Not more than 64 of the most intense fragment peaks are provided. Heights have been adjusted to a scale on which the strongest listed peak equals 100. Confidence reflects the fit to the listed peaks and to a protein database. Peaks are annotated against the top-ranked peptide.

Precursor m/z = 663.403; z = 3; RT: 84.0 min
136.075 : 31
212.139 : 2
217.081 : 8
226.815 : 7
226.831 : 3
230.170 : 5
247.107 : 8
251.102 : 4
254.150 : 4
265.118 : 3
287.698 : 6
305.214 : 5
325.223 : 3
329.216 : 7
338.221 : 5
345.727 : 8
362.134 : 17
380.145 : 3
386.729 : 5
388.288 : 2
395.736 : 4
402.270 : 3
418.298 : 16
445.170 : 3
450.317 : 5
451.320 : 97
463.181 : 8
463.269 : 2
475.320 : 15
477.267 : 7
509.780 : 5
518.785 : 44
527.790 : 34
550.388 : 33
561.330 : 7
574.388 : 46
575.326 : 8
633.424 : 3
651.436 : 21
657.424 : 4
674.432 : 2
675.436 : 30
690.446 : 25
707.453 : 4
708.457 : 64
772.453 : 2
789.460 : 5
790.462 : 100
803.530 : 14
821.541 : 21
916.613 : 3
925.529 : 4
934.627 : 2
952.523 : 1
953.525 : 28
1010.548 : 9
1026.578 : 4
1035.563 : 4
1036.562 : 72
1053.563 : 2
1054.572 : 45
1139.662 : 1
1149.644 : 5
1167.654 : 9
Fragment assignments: 451.320 = y1, 550.388 = y2, 651.436 = y3, 708.457 = y4, 821.541 = y5, 934.627 = y6, 418.298 = b1, 475.320 = b2, 574.388 = b3, 675.436 = b4, 790.462 = b5, 953.525 = b6, 1054.572 = b7, 1167.654 = b8, 633.424 = y3-H2O, 690.446 = y4-H2O, 345.727 = y4-H2O^2+, 803.530 = y5-H2O, 402.270 = y5-H2O^2+, 916.613 = y6-H2O, 657.424 = b4-H2O, 772.453 = b5-H2O, 1036.562 = b7-H2O, 1149.644 = b8-H2O, 925.529 = a6, 1026.578 = a7, 1139.662 = a8, 217.081 = internal TD, 247.107 = internal YT-H2O, 265.118 = internal YT, 362.134 = internal TDY-H2O, 380.145 = internal TDY, 136.075 = imm(Y), 305.214 = whole tag
Potential peptides: {"[TMTpro]-IGVTDYTILGTVK[TMTpro]": "firm, 99%"}
Modifications: a TMTpro tag on the N-terminus and a TMTpro tag on K13
Molecular formula: C79[13C]14H156N16[15N]4O26
Matched intensity: 78%
Bond coverage: 12 of 12
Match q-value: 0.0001
Observed mass: 1987.187 Da
Order not fixed by the main ion series: none

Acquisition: Digestion protease: trypsin. Measurements were performed with Orbitrap Fusion Lumos as the instrument.